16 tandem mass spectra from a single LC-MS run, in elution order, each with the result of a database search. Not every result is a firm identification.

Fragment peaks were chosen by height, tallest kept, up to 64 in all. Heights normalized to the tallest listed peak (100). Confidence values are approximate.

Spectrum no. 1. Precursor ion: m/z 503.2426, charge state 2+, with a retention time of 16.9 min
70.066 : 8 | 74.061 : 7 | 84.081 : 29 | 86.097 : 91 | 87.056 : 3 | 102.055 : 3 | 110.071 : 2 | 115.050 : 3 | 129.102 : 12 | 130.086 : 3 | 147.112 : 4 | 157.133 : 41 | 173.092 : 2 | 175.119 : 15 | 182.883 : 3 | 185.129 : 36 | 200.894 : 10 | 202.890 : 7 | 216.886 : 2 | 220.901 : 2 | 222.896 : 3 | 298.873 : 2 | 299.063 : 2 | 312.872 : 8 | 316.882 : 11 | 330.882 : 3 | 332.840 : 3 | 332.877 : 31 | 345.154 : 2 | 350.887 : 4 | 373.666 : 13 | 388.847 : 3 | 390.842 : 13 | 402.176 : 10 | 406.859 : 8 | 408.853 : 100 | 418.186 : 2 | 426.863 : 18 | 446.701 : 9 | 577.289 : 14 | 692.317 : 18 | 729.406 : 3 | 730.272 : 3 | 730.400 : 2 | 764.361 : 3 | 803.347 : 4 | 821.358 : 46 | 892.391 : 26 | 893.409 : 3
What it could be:
- LAEDC[Carbamidomethyl]K[GG]R, 85%
Modified residues: carbamidomethylation on C5 and a diglycine remnant of ubiquitin on K6
Bond coverage: 5 of 6
From protein: Coiled-coil and C2 domain-containing protein 1A (Cc2d1a, Q8K1A6)
Observed mass: 1004.471 Da
What each peak is:
* 175.119 = y1
* 577.289 = y3
* 692.317 = y4
* 821.358 = y5
* 892.391 = y6
* 446.701 = y6++
* 185.129 = b2
* 803.347 = y5-H2O
* 402.176 = y5-H2O++
* 157.133 = a2
* 86.097 = imm. L/I
* 102.055 = imm. E

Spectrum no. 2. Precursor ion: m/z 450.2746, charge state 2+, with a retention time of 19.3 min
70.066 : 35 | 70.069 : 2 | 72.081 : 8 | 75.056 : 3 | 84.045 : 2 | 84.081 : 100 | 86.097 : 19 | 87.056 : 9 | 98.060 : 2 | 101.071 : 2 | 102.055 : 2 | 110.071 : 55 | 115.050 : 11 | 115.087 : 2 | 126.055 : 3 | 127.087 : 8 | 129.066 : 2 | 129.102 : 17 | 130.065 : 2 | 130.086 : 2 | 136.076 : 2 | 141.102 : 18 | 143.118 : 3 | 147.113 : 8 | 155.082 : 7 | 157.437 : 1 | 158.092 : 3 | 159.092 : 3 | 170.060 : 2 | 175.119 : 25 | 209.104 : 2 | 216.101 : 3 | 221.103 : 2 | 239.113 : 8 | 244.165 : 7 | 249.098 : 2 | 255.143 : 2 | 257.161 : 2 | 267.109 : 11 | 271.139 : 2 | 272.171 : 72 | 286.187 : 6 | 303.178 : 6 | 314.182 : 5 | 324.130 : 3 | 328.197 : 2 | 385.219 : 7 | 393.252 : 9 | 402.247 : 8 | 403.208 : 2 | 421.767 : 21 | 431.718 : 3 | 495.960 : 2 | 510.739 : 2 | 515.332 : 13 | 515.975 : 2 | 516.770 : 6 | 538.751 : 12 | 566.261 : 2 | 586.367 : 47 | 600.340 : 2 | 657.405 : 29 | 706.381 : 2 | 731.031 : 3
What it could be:
- K[GG]AALVQR, 95%
Modified residues: a diglycine remnant of ubiquitin on K1
Bond coverage: 6 of 6
Observed mass: 898.535 Da
What each peak is:
* 175.119 = y1
* 303.178 = y2
* 402.247 = y3
* 515.332 = y4
* 586.367 = y5
* 657.405 = y6
* 314.182 = b2
* 385.219 = b3
* 158.092 = y1-NH3
* 286.187 = a2
* 72.081 = imm. V
* 84.045 = imm. Q-NH3
* 86.097 = imm. L/I
* 101.071 = imm. Q

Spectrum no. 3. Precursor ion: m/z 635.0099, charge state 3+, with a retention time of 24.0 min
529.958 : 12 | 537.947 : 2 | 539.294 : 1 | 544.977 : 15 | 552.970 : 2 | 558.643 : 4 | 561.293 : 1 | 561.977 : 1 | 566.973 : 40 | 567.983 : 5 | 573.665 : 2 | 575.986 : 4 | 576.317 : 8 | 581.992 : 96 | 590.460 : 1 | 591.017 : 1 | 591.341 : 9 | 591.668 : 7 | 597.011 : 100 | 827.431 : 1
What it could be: no confident match
Observed mass: 1902.008 Da

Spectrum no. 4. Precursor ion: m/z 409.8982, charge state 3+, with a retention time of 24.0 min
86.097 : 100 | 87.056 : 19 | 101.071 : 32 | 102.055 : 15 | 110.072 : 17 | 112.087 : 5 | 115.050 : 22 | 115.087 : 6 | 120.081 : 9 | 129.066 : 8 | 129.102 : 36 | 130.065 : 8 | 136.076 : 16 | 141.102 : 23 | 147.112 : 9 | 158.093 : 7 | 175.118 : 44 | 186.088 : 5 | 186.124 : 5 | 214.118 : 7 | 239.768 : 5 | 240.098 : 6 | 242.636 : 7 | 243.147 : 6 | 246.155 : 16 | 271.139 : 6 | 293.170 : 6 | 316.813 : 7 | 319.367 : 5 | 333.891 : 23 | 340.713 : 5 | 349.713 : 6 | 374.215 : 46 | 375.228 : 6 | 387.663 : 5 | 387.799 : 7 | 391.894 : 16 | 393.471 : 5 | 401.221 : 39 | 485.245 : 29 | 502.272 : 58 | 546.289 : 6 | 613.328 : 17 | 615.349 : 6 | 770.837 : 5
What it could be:
- LK[GG]QELQQAR, 90%
Modified residues: a diglycine remnant of ubiquitin on K2
Bond coverage: 5 of 8
From protein: Lysine-specific demethylase 5A (Kdm5a, Q3UXZ9)
Observed mass: 1226.673 Da
What each peak is:
* 175.118 = y1
* 246.155 = y2
* 374.215 = y3
* 502.272 = y4
* 615.349 = y5
* 613.328 = b4
* 158.093 = y1-NH3
* 485.245 = y4-NH3
* 86.097 = imm. L/I
* 101.071 = imm. Q
* 102.055 = imm. E
* 112.087 = imm. R-NH3

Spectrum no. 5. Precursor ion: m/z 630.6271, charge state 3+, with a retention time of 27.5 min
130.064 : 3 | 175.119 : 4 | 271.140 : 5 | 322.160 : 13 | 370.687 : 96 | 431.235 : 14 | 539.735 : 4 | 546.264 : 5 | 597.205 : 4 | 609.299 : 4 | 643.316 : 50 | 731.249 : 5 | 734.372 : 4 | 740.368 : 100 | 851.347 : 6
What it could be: unassigned
Observed mass: 1888.859 Da

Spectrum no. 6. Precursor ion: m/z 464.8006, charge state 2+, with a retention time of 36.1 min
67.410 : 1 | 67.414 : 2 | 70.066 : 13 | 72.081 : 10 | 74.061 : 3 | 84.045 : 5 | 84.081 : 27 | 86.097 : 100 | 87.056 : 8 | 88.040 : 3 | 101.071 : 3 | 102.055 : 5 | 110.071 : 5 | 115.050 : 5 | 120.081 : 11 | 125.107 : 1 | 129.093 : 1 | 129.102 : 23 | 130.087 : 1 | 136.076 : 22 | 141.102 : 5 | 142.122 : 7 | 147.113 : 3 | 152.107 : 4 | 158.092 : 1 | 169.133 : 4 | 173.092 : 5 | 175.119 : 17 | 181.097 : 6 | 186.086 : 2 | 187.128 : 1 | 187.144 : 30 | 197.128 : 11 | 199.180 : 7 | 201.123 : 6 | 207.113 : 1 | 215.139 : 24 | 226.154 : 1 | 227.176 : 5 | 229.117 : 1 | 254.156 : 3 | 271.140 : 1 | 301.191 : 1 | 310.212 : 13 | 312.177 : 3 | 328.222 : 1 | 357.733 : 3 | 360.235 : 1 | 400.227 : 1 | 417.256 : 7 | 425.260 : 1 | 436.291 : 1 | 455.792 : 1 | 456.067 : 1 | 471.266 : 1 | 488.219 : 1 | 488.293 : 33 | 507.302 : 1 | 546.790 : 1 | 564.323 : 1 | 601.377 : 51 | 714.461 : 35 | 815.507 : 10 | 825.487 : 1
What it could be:
- LTILAK[GG]R, 95%
Modified residues: a diglycine remnant of ubiquitin on K6
Bond coverage: 6 of 6
Observed mass: 927.587 Da
What each peak is:
* 175.119 = y1
* 417.256 = y2
* 488.293 = y3
* 601.377 = y4
* 301.191 = y4++
* 714.461 = y5
* 357.733 = y5++
* 815.507 = y6
* 215.139 = b2
* 328.222 = b3
* 158.092 = y1-NH3
* 400.227 = y2-NH3
* 471.266 = y3-NH3
* 197.128 = b2-H2O
* 310.212 = b3-H2O
* 187.144 = a2
* 455.792 = precursor-H2O++
* 199.180 = int. IL-CO
* 227.176 = int. IL
* 74.061 = imm. T
* 86.097 = imm. L/I

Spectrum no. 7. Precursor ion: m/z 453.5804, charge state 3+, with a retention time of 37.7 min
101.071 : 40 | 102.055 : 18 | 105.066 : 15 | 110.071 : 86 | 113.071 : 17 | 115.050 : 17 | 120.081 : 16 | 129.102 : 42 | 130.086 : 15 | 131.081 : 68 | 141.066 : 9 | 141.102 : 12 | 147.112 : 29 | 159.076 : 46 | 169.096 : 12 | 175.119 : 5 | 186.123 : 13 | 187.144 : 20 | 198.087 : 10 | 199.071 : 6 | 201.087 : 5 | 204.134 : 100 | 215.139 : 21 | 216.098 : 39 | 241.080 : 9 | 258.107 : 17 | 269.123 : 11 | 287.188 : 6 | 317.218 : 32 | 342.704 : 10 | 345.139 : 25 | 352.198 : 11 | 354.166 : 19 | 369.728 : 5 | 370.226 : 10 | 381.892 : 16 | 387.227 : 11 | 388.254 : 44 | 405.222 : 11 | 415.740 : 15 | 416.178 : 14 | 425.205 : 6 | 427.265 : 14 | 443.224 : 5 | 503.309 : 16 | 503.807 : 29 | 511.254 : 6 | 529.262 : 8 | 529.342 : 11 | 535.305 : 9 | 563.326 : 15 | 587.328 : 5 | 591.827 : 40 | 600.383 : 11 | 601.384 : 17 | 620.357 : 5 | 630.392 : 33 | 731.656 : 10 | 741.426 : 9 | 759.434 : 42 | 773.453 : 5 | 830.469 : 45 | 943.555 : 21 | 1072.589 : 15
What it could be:
- SQAEQLLKQEGK, 55%
- SQAELQLKQEGK, 35%
Observed mass: 1357.719 Da
What each peak is for the leading candidate:
* 147.112 = y1
* 204.134 = y2
* 943.555 = y8
* 1072.589 = y9
* 216.098 = b2
* 416.178 = b4
* 129.102 = y1-H2O
* 130.086 = y1-NH3
* 186.123 = y2-H2O
* 443.224 = y4-H2O
* 342.704 = y6-H2O++
* 198.087 = b2-H2O
* 199.071 = b2-NH3
* 269.123 = b3-H2O
* 101.071 = imm. Q
* 102.055 = imm. E

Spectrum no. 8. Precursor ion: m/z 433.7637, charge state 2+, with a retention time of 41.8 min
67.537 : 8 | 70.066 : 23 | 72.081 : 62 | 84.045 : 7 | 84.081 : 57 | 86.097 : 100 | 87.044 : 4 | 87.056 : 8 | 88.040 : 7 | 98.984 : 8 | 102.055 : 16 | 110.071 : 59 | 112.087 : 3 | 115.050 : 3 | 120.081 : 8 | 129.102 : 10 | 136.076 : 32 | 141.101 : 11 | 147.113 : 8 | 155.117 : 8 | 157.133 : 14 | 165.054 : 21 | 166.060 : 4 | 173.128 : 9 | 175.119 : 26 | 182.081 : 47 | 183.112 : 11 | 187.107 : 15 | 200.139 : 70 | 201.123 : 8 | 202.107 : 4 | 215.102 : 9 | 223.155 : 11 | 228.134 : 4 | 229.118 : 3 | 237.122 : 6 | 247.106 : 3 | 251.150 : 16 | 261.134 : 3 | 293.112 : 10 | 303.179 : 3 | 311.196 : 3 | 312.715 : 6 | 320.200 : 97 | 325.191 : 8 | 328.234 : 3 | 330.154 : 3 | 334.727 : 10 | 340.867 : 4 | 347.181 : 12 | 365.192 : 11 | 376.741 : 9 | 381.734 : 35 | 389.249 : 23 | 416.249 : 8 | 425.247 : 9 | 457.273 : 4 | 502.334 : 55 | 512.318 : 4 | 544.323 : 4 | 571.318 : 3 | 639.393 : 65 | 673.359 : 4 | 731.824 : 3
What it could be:
- NIHLTLR, 70%
Observed mass: 865.513 Da
What each peak is:
* 175.119 = y1
* 389.249 = y3
* 502.334 = y4
* 639.393 = y5
* 320.200 = y5++
* 376.741 = y6++
* 228.134 = b2
* 365.192 = b3
* 311.196 = y5-H2O++
* 347.181 = b3-H2O
* 87.056 = a1
* 200.139 = a2
* 425.247 = precursor-NH3++
* 223.155 = int. IH-CO
* 251.150 = int. IH
* 86.097 = imm. L/I
* 110.071 = imm. H
* 112.087 = imm. R-NH3

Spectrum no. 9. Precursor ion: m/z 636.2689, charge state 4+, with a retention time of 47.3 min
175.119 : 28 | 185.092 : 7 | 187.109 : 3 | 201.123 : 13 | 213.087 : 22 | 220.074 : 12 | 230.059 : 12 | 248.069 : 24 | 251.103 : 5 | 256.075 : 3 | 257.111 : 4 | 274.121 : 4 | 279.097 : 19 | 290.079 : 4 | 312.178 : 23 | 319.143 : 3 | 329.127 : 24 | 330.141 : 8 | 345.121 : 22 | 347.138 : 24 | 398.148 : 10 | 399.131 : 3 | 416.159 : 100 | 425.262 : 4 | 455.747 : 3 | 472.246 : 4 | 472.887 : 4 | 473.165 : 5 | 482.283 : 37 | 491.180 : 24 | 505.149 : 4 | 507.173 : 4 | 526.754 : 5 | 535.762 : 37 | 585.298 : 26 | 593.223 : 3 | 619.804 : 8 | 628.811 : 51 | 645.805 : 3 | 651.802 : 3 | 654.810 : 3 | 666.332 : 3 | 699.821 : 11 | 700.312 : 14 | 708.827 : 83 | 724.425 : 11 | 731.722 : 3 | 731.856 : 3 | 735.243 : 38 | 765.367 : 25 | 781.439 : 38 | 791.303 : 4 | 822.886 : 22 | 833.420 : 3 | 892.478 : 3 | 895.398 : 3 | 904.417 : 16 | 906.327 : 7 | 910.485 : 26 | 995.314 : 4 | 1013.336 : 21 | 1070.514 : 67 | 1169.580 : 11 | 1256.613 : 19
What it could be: not identified
Observed mass: 2541.046 Da

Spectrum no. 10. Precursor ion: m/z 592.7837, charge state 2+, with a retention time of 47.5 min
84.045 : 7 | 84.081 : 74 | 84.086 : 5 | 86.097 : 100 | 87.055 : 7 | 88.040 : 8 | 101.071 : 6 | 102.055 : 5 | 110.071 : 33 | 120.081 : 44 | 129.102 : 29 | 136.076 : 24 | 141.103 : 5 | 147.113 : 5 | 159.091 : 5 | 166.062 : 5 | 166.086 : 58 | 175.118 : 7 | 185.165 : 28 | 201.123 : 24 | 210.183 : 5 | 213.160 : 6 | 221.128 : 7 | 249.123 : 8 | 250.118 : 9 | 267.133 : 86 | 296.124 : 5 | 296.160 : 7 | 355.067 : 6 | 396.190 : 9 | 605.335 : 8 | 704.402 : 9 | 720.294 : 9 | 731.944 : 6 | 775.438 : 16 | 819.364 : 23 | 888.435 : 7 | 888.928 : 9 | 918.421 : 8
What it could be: unidentified
Observed mass: 1183.553 Da

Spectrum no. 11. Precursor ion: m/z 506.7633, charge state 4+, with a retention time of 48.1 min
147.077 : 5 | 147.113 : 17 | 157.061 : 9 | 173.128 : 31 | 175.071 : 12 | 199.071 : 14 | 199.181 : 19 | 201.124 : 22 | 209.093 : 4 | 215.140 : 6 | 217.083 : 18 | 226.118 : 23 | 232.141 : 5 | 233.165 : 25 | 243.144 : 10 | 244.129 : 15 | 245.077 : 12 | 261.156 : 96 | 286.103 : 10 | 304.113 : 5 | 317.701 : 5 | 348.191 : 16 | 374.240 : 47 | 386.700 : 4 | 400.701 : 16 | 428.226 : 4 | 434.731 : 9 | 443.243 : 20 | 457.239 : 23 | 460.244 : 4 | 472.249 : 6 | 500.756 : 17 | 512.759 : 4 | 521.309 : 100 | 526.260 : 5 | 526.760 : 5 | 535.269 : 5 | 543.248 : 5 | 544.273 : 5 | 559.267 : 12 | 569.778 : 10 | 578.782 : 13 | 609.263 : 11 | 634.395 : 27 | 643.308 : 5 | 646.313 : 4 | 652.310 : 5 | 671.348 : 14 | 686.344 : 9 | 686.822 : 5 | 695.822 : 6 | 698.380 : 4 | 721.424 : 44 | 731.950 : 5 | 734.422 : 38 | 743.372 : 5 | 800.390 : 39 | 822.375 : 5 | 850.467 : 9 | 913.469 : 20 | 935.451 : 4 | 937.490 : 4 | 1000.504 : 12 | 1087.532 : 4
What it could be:
- KK[GG]GQDELSSSESLFINK, 70%
- K[GG]KGQDELSSSESLFINK, 30%
Observed mass: 2023.024 Da
What each peak is for the leading candidate:
* 147.113 = y1
* 261.156 = y2
* 374.240 = y3
* 521.309 = y4
* 634.395 = y5
* 317.701 = y5++
* 721.424 = y6
* 850.467 = y7
* 937.490 = y8
* 671.348 = b5
* 800.390 = b6
* 400.701 = b6++
* 913.469 = b7
* 457.239 = b7++
* 1000.504 = b8
* 500.756 = b8++
* 1087.532 = b9
* 544.273 = b9++
* 652.310 = b11++
* 695.822 = b12++
* 243.144 = y2-H2O
* 244.129 = y2-NH3
* 460.244 = y8-H2O++
* 535.269 = b9-H2O++
* 578.782 = b10-H2O++
* 643.308 = b11-H2O++
* 686.822 = b12-H2O++
* 743.372 = b13-H2O++
* 147.077 = int. SS-CO
* 157.061 = int. SS-H2O
* 173.128 = int. LS-CO
* 175.071 = int. SS
* 199.071 = int. SE-H2O
* 201.124 = int. LS
* 217.083 = int. SE
* 245.077 = int. DE
* 286.103 = int. SSE-H2O
* 304.113 = int. SSE
* 348.191 = int. SLF
* 428.226 = int. K[GG]GQ
* 543.248 = int. K[GG]GQD

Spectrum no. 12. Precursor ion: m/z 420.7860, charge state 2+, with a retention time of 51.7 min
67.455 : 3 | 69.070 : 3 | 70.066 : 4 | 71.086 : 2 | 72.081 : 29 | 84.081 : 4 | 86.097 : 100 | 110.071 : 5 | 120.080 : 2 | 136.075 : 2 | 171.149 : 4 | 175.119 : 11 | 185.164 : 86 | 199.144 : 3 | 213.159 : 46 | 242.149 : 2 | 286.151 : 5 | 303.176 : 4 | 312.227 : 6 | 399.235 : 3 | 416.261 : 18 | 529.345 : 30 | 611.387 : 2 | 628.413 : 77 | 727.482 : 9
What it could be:
- LVVLLQR, 85%
- IVVLLQR, 10%
Modified residues: none
Bond coverage: 6 of 6
Observed mass: 839.557 Da
What each peak is for the leading candidate:
* 175.119 = y1
* 303.176 = y2
* 416.261 = y3
* 529.345 = y4
* 628.413 = y5
* 727.482 = y6
* 213.159 = b2
* 312.227 = b3
* 286.151 = y2-NH3
* 399.235 = y3-NH3
* 611.387 = y5-NH3
* 185.164 = a2
* 171.149 = int. VV-CO
* 199.144 = int. VV
* 242.149 = int. LQ
* 72.081 = imm. V
* 86.097 = imm. L/I

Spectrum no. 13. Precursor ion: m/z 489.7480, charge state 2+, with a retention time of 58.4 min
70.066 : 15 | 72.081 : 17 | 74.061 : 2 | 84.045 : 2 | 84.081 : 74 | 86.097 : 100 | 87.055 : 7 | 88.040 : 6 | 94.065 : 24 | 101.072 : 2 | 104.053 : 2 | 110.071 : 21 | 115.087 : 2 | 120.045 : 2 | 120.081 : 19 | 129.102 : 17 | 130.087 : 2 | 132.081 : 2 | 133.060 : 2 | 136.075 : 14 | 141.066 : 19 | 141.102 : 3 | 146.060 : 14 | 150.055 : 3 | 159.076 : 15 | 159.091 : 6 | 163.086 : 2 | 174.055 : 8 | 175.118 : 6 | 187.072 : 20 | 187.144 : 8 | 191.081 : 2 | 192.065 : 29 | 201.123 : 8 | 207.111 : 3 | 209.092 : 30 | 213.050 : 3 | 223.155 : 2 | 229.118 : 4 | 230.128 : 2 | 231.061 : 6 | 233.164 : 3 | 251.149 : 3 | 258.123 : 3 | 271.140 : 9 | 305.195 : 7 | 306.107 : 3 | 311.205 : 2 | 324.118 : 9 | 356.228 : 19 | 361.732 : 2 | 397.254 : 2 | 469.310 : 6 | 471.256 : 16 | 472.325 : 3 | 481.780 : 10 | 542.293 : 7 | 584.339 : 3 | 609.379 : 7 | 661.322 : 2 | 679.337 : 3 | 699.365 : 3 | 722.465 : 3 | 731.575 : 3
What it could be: no confident match
Observed mass: 977.481 Da

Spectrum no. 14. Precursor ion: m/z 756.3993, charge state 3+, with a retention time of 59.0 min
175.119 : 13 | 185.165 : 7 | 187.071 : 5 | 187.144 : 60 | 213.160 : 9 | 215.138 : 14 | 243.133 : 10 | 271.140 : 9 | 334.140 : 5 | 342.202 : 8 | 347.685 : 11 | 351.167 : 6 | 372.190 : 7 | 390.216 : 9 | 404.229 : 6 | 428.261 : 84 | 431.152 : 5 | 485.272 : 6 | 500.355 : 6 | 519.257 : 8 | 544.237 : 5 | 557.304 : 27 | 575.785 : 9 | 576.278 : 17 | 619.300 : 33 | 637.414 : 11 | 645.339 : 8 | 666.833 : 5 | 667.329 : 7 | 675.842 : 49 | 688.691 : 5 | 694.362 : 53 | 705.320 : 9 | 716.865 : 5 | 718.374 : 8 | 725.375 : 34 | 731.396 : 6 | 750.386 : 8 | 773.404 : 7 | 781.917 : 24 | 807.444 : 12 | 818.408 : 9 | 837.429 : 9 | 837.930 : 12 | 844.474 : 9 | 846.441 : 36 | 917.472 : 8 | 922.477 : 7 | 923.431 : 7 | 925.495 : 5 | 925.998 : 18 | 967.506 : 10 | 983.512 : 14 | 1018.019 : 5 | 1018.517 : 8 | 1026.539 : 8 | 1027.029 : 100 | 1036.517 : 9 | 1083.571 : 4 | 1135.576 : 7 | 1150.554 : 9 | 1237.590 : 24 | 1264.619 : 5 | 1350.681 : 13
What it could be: no peptide assigned
Observed mass: 2266.176 Da

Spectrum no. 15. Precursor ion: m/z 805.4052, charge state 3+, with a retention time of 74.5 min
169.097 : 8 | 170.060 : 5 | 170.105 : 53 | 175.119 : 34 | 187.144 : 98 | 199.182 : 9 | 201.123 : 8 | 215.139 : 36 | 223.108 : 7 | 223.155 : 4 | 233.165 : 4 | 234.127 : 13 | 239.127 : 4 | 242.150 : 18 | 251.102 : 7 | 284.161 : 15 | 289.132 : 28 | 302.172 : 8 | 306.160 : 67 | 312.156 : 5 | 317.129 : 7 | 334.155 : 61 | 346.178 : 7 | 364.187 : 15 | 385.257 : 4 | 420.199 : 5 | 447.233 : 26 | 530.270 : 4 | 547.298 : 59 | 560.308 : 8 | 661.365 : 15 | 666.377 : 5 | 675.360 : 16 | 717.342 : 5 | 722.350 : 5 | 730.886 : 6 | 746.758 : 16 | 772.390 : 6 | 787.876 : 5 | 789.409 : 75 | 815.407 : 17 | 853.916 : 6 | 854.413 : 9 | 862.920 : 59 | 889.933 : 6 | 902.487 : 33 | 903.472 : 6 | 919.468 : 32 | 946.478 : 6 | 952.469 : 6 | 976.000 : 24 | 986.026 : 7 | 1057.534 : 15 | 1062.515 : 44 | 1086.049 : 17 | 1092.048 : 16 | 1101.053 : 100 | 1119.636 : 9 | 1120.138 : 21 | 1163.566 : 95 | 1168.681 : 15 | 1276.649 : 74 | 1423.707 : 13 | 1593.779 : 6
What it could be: unidentified
Observed mass: 2413.194 Da
Seems to contain ions of: WFLTC[Carbamidomethyl]INQPQFR/2 at m/z 805.40, with y1 175.119, b2 334.155, y4 547.298, y5 675.360, y7 902.487, y8 1062.515, y9 1163.566, y10 1276.649, y11 1423.707

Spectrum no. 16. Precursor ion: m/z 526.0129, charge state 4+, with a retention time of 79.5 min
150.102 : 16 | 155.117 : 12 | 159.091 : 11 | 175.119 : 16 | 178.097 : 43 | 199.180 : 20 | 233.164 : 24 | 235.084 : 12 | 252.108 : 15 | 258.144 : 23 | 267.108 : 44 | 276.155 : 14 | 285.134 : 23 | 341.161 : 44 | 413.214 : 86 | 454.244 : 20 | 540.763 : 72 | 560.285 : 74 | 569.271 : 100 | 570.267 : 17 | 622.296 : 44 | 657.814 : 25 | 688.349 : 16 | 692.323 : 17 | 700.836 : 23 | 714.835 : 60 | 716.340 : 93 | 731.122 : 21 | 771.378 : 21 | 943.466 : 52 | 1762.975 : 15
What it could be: no confident match
Observed mass: 2100.022 Da

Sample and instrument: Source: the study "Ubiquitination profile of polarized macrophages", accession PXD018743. Sampled organism(s): Mus musculus. The study profiles protein ubiquitination in mouse macrophages polarized by different stimuli. Macrophages treated with PBS (control), LPS (pro-inflammatory) or IL-4 (alternative stimulation) were subjected to ubiquitin-remnant (K-ε-GG) peptide enrichment and label-free LC-MS/MS, one run per condition. The sample: material: macrophages; treatment: lipopolysaccharide; extract: K-ε-GG ubiquitin remnant peptide enrichment. The proteins had been digested by trypsin. The peptide ions were fragmented by HCD; the mass spectrometer was Q Exactive.